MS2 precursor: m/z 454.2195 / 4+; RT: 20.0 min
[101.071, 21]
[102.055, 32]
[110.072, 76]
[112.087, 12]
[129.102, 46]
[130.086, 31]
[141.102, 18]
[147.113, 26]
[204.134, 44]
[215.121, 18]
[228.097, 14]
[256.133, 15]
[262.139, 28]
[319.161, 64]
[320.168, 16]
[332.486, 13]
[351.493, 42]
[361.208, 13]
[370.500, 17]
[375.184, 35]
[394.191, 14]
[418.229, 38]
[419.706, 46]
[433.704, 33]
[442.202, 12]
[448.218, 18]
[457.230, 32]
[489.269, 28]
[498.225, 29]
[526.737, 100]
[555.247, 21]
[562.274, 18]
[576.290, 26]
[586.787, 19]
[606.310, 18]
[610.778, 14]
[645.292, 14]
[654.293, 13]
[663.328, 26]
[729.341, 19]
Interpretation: RYHQSGHEGVSSAVD[Carbamidomethyl]K
Conf.: fair, 70%
Could also be: -
Fragment ions: 147.11 y1 | 319.16 y2 | 418.23 y3 | 489.27 y4 | 663.33 y6 | 320.17 b2 | 457.23 b3 | 729.34 b6 | 433.70 b7++ | 498.23 b8++ | 332.49 b8+++ | 526.74 b9++ | 351.49 b9+++ | 129.10 y1-H2O | 130.09 y1-NH3 | 610.78 b11-H2O++ | 654.29 b12-H2O++ | 101.07 Imm-Q | 102.06 Imm-E | 110.07 Imm-H | 112.09 Imm-R-NH3

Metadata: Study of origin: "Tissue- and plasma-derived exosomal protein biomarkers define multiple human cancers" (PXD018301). Species listed for the study: Homo sapiens and Mus musculus. Enzymatic digestion was performed using trypsin. The data were collected using HCD fragmentation.